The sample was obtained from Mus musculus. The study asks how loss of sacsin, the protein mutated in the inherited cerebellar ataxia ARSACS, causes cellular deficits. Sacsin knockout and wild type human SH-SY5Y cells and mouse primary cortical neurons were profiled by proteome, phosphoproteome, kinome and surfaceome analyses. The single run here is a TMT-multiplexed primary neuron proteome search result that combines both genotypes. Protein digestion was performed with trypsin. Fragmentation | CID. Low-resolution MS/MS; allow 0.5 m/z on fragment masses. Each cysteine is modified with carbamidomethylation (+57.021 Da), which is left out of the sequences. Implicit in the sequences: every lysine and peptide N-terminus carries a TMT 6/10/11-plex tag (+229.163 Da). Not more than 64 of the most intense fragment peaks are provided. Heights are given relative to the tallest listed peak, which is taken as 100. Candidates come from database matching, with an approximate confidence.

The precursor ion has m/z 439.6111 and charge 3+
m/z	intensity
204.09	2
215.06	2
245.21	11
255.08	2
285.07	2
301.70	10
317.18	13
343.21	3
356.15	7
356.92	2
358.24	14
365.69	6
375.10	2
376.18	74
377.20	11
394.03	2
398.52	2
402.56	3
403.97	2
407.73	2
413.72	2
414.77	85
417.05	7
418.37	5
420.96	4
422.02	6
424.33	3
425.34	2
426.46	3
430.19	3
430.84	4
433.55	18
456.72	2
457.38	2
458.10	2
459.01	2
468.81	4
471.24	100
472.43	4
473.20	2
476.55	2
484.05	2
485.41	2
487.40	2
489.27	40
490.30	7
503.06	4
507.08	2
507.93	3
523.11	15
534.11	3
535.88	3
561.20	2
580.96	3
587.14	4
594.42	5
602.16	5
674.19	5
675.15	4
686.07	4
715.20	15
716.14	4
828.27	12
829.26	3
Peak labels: 245.21 (y2(2+)) | 301.70 (y3(2+)) | 358.24 (b4(2+)) | 365.69 (y4(2+)) | 376.18 (y1) | 377.20 (y1 iso1) | 414.77 (b5(2+)) | 433.55 (precursor-H2O(3+)) | 458.10 (b2) | 471.24 (b6(2+) or y2-H2O) | 489.27 (y2) | 490.30 (y2 iso1) | 587.14 (b3) | 602.16 (y3) | 715.20 (b4) | 716.14 (b4 iso1) | 828.27 (b5) | 829.26 (b5 iso1)
Candidate peptides:
1) EVEQLIK 45%
2) EDIQLLK 15%
3) EDLQILK 5%
4) another sequence or form 35%
Neutral mass: 1315.811 Da